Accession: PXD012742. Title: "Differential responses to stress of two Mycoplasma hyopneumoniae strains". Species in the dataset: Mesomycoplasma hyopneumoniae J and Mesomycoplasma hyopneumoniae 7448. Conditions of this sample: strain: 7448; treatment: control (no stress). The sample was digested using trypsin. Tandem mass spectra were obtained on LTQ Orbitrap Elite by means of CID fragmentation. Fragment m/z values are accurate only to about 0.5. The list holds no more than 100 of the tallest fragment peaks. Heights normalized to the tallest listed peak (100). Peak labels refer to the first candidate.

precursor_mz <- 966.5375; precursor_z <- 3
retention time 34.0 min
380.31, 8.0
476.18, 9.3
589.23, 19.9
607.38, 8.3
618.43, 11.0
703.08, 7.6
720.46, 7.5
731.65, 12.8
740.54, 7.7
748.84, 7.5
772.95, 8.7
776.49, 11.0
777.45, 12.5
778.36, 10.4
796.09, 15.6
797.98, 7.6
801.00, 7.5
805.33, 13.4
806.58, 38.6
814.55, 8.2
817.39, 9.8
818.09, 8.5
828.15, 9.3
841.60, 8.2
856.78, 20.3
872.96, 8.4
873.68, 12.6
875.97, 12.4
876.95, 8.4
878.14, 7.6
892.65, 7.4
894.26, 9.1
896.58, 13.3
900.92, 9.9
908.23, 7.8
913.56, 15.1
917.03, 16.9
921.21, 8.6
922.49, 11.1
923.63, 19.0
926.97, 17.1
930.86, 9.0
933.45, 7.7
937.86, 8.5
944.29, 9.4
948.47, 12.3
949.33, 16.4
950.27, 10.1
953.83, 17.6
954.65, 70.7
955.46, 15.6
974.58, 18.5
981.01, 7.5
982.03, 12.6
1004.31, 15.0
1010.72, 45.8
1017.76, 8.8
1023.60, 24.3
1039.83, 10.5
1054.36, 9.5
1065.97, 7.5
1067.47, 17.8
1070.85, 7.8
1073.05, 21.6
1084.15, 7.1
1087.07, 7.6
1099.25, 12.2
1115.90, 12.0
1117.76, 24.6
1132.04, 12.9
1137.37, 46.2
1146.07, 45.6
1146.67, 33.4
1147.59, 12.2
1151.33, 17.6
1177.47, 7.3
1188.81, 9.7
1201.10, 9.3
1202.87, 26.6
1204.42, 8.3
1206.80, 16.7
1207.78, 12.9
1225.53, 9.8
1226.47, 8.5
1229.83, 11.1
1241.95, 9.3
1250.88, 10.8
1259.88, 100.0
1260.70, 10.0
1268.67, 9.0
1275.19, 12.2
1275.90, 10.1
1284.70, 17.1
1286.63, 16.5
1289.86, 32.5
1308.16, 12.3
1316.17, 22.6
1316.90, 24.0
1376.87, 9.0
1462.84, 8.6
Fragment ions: b3 (380.31); b5 (607.38); y6 (618.43); y7 (731.65); y16++ (806.58); y9 (873.68); y18++ (913.56); y10 (974.58); y19++ (982.03); y20++ (1010.72); y21++ (1067.47); y11-NH3 (1070.85); b21++ (1084.15); y22++ (1117.76); y23-H2O++ (1137.37); y23++ (1146.07); y12 (1188.81); y24++ (1202.87); y25++ (1259.88); b12-H2O (1268.67); b12 (1286.63); y13 (1289.86)
Best hit: EHINIGTIGHVDHGKTTLTAAISTVLAK
Confidence in the match: 99%
Modified residues: none; Elemental formula: C127H213N37O40; Theoretical neutral mass: 2896.5771 Da; Precursor error: +4.7 ppm; Explained intensity: 35%; Bond coverage: 15 of 27; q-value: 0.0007; Source protein: Elongation factor Tu (tuf, Q4A9G1); Residues: 17-44; Taxon: Mesomycoplasma hyopneumoniae